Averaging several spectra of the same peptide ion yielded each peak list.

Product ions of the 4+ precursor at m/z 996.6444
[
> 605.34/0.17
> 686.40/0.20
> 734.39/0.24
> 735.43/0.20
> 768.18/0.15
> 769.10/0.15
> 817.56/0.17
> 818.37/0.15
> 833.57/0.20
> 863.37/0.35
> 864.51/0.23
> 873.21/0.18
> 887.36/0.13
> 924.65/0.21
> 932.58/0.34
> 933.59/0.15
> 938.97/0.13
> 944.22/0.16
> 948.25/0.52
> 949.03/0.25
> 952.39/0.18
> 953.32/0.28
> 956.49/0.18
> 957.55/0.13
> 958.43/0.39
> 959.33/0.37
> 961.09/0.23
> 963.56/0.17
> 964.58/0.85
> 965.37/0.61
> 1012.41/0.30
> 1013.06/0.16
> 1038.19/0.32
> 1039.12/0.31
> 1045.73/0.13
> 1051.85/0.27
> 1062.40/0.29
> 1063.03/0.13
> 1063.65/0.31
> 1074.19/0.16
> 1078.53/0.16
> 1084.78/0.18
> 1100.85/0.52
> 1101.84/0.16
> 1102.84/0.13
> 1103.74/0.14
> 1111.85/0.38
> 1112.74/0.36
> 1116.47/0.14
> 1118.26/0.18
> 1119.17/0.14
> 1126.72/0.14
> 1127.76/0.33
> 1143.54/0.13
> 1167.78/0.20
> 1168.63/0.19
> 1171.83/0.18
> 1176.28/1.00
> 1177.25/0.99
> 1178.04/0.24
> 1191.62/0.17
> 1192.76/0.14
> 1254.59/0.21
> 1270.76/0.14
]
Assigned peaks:
  605.34 y5
  734.39 y6 +E
  863.37 y7 +E
  1062.40 y9 +AQ
  1038.19 y17++
  1111.85 y18++ +F
  1176.28 y19++ +E
  686.40 b6
  833.57 b7 +F
  948.25 b8 +D
  1191.62 y10 or b21++
  864.51 y7 M+1
Leading candidate: INETDIFDDDGQNGVEFLDDES[Phospho]DEEAQEEMNNAR
Conf.: probable, 85%
Other contenders: INET[Phospho]DIFDDDGQNGVEFLDDESDEEAQEEMNNAR (outside chance, 5%)
Modified residues: phosphorylation on S22
Explained intensity: 25%
Stretches of unproven order: I1-I6, D9-V15, L18-E25, A26-Q27, M30-R34

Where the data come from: Organism: Plasmodium falciparum. Frag. method: CID. MS2 resolution: low (0.5 m/z tolerance).